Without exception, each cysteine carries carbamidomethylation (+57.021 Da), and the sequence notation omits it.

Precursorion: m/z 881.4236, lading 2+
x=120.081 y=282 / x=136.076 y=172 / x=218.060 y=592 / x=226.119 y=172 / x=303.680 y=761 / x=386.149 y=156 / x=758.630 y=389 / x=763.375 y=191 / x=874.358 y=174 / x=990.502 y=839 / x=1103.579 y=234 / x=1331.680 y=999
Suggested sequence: GCVNPMINIEQLW[Dioxidation]R (0.35)
Peak assignments:
x=120.081 y=282 = ? / x=136.076 y=172 = ? / x=218.060 y=592 = b2 / x=226.119 y=172 = ? / x=303.680 y=761 = ? / x=386.149 y=156 = ? / x=758.630 y=389 = ? / x=763.375 y=191 = y5 / x=874.358 y=174 = ? / x=990.502 y=839 = y7 / x=1103.579 y=234 = y8 / x=1331.680 y=999 = y10

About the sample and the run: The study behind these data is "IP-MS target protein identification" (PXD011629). Experimental condition: material: SDS-PAGE gel band of immunoprecipitate; treatment: immunoprecipitation with monoclonal antibody; extract: antibody pull-down, in-gel digest. Peptides were generated by digestion with trypsin. Method used for fragmentation: HCD.